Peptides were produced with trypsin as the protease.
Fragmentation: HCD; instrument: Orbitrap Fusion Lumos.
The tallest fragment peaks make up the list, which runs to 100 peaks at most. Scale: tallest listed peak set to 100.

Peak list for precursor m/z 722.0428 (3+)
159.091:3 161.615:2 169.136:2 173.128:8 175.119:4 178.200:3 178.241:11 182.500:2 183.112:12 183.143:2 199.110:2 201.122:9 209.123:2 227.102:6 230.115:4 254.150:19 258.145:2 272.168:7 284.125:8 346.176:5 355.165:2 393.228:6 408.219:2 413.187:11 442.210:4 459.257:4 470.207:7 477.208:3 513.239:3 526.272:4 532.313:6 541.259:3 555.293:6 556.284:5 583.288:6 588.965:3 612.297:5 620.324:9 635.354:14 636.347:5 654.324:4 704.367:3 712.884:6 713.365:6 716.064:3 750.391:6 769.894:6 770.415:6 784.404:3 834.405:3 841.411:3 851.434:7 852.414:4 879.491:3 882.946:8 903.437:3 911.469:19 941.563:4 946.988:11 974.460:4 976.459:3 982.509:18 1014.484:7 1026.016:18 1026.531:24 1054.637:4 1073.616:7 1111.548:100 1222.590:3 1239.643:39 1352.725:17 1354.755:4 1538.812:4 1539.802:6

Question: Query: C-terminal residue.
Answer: That is arginine (R).

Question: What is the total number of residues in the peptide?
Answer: Peptide length = 19 residues.

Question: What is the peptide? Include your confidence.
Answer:
#1 LSAAGPEWIKPYTDLEFAR - 0.99

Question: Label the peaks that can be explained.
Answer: 159.09 Imm-W, 173.13 a2, 175.12 y1, 183.11 b2-H2O, 199.11 PE-CO internal, 201.12 b2, 227.10 PE internal, 230.12 SAA internal, 254.15 b3-H2O, 284.13 GPE internal, 355.17 AGPE internal, 393.23 y3, 413.19 PEW internal, 470.21 GPEW internal, 526.27 PEWI internal, 556.28 y9++, 620.32 y10++, 635.35 y5, 750.39 y6, 769.89 y12++, 834.41 y7-NH3, 851.43 y7, 882.95 y14++, 911.47 y15++, 946.99 y16++, 982.51 y17++, 1014.48 y8, 1026.02 y18++, 1111.55 y9, 1222.59 y10-NH3, 1239.64 y10, 1352.73 y11, 1538.81 y12

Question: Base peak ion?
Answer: The peak at m/z 1111.548 is the ion y9, which here means the last 9 residues (PYTDLEFAR), charge 1+.